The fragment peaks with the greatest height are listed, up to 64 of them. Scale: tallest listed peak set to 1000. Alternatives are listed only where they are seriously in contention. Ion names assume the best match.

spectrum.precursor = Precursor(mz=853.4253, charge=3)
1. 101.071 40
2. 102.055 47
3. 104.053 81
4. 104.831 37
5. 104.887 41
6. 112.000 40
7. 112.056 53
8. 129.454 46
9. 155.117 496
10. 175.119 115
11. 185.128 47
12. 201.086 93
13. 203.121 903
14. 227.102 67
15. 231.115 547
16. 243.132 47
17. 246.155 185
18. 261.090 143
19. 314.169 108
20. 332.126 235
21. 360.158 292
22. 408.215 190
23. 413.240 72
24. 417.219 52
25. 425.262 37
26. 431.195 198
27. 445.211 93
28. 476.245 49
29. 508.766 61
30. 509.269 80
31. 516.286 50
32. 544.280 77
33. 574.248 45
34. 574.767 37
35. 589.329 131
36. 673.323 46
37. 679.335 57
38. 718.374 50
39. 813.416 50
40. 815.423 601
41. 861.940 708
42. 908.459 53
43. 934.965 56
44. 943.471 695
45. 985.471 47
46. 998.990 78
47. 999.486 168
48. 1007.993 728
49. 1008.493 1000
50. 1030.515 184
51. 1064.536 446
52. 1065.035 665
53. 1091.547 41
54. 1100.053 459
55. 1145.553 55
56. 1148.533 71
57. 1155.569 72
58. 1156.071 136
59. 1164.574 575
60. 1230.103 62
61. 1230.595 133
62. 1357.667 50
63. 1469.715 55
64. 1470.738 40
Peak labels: 175.119 (y1 +R); 246.155 (y2 +A); 476.245 (y4 +TE); 589.329 (y5 +I); 718.374 (y6 +E); 815.423 (y7 +P); 408.215 (y7++); 1030.515 (y9 +SQ); 1469.715 (y13); 813.416 (y14++ +R); 861.940 (y15++ +P); 1007.993 (y17++ +EY); 1064.536 (y18++ +L); 1100.053 (y19++ +A); 1164.574 (y20++ +E); 1230.103 (y21++ +M); 231.115 (b2 +VM); 360.158 (b3 +E); 431.195 (b4 +A); 544.280 (b5 +L); 673.323 (b6 +E); 985.471 (b17++); 934.965 (y16-NH3++); 998.990 (y17-H2O++); 999.486 (y17-NH3++); 1091.547 (y19-NH3++); 1155.569 (y20-H2O++); 1156.071 (y20-NH3++); 1148.533 (b20-NH3++); 203.121 (a2); 516.286 (a5); 185.128 (AL internal); 201.086 (EA internal); 227.102 (PE internal); 243.132 (LE internal); 261.090 (ME internal); 314.169 (EAL internal); 332.126 (MEA internal); 445.211 (MEAL internal); 101.071 (Q immonium); 102.055 (E immonium); 104.053 (M immonium); 1008.493 (y17++ isotope); 1065.035 (y18++ isotope); 1230.595 (y21++ isotope)
Candidate peptides:
1. VMEALEYPRPVQDSQPEITEAR	near certain
Mods: none | Elemental formula: C110H176N30O38S | Theoretical neutral mass: 2557.2483 Da | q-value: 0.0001 | Measured neutral mass: 2557.254 Da | Stretches of unproven order: P10-D13, S14-Q15, T19-E20

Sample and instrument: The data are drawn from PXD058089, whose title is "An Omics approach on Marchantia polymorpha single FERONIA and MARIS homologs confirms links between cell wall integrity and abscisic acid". Taxon: Marchantia polymorpha. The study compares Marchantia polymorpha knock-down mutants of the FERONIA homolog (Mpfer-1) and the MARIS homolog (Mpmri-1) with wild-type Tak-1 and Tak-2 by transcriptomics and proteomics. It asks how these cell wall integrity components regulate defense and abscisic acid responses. Conditions of this sample: run type: fraction series; material: thallus with rhizoids; pooled conditions: Tak-1, Tak-2, Mpfer-1, Mpmri-1; extract: strong cation exchange fractionation; fraction: SCX fraction 7. Protease for the digest: trypsin. Instrument and fragmentation method: Q Exactive Plus, HCD.